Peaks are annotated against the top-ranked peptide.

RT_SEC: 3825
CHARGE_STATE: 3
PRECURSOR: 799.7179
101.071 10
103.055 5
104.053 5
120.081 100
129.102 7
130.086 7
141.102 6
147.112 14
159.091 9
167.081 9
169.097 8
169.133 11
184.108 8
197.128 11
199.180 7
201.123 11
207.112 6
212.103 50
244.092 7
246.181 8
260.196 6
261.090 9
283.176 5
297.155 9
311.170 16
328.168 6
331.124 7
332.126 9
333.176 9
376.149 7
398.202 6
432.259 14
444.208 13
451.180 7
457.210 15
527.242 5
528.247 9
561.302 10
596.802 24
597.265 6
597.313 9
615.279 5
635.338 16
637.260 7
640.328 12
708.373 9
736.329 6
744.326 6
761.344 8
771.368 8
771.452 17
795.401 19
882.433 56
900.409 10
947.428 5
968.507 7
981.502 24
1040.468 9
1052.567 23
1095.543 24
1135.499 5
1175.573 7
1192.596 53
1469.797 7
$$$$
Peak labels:
* 101.071 = imm(Q)
* 104.053 = imm(M)
* 120.081 = imm(F)
* 129.102 = y_1-H2O
* 130.086 = y_1-NH3
* 147.112 = y_1
* 159.091 = imm(W)
* 169.133 = internal-PV-CO
* 184.108 = internal-PN-CO
* 197.128 = internal-PV
* 201.123 = b_2
* 212.103 = internal-PN
* 244.092 = internal-DQ
* 246.181 = y_2
* 261.090 = internal-ME
* 311.170 = internal-PNV
* 328.168 = internal-PVM
* 331.124 = internal-SDQ
* 332.126 = internal-MEA
* 398.202 = y_6^2
* 432.259 = y_3
* 444.208 = b_4
* 451.180 = internal-SSFE
* 457.210 = internal-PVME
* 528.247 = internal-PVMEA
* 561.302 = y_4
* 596.802 = y_10^2
* 615.279 = internal-PVMEAS
* 640.328 = b_6
* 708.373 = y_5
* 771.368 = b_7
* 795.401 = y_6
* 882.433 = y_7
* 900.409 = b_8
* 981.502 = y_8
* 1040.468 = b_10-H2O
* 1095.543 = y_9
* 1175.573 = y_10-NH3
* 1192.596 = y_10
Peptide matches:
#1 LSDQPVMEASFPNVSSFEWVK, almost certain, 99%
Modifications: none
Chemical formula: C109H161N25O34S
Theoretical neutral mass: 2396.1358 Da
Explained intensity: 76%
Bond coverage: 15 of 20
Taxon: Homo sapiens
Order not fixed by the main ion series: L1-S2, D3-Q4, P5-V6, A9-F11

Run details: In terms of species, the sample is from Homo sapiens. The sample: strain: HEK293; material: cells; extract: total proteome; method: SILAC labelling; fraction: 02. The enzyme used for digestion was trypsin. Note that fragmentation was by HCD.